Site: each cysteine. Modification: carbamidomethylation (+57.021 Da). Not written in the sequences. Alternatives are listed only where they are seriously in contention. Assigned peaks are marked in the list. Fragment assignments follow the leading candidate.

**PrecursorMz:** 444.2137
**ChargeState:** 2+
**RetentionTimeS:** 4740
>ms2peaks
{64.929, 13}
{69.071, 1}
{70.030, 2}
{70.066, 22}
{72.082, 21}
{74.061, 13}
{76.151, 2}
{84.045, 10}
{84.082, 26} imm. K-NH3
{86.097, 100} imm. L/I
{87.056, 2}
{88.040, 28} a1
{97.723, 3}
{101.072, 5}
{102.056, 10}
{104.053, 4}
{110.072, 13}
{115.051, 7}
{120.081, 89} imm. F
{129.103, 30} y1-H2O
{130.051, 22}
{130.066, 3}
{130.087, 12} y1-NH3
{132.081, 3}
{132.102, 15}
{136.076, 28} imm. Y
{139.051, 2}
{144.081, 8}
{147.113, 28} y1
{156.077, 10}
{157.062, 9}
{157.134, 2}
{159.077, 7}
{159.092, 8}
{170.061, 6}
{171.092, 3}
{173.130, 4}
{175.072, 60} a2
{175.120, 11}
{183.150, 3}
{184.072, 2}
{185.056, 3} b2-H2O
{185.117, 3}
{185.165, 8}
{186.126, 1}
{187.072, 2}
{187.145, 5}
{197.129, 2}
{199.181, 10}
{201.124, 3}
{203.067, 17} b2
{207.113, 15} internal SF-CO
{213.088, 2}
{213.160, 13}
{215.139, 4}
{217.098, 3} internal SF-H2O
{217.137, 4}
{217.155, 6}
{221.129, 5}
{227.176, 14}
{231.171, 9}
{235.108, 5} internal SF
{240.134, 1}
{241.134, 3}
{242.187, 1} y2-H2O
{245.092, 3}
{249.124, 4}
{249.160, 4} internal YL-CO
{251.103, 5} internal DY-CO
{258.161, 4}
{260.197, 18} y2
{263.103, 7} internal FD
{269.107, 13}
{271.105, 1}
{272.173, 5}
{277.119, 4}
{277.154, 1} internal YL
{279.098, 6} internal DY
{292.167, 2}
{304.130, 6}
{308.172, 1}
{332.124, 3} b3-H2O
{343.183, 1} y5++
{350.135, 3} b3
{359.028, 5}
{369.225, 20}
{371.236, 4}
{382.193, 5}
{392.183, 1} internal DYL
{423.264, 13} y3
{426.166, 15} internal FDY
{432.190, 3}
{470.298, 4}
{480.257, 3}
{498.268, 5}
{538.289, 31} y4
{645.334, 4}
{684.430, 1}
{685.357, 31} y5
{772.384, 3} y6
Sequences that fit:
#1 DSFDYLK (confidence 99%)
Molecular formula: C41H58N8O14 | Monoisotopic mass: 886.4072 Da | Error: +6.3 ppm | Residues the ladder does not order: none

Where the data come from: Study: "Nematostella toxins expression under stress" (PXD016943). Species sampled: Nematostella vectensis. Recorded for this sample: material: whole polyps (3 females pooled); strain: North Carolina population; treatment: control (20 °C, normal conditions). enzyme=trypsin. Recorded with HCD fragmentation (instrument: Q Exactive).